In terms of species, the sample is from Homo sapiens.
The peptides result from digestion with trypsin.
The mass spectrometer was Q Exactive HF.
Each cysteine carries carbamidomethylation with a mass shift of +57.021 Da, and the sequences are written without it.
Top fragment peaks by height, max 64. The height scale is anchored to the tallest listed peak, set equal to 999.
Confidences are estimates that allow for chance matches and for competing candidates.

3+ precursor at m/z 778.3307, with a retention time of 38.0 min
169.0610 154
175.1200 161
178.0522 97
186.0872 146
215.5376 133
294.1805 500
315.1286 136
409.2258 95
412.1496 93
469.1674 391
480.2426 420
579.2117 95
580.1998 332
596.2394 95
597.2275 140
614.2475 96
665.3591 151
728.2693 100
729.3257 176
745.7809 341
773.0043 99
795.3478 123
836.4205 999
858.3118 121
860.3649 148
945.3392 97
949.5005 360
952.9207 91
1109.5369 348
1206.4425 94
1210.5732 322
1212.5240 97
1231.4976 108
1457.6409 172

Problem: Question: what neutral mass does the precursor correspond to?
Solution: A neutral mass of 2331.970 Da follows from (m/z − 1.00728) × 3.

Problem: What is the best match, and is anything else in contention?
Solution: QGENGQMMSCTCLGNGKGEFK
Probability correct: 0.99
Other contenders: none

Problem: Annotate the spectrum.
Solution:
ion	m/z
y8	836.4205
y2	294.1805
y4	480.2426
b5-17	469.1674
y9	949.5005
y10	1109.5369
y11	1210.5732
y13(2+)	729.3257
y13	1457.6409
b2-17	169.0610
y6	665.3591
y15(2+)	860.3649
b2	186.0872
b6-17	597.2275
b3	315.1286
b8-18	858.3118
b7-17	728.2693
b9-18	945.3392
b6	614.2475
b6-18	596.2394
b4-17	412.1496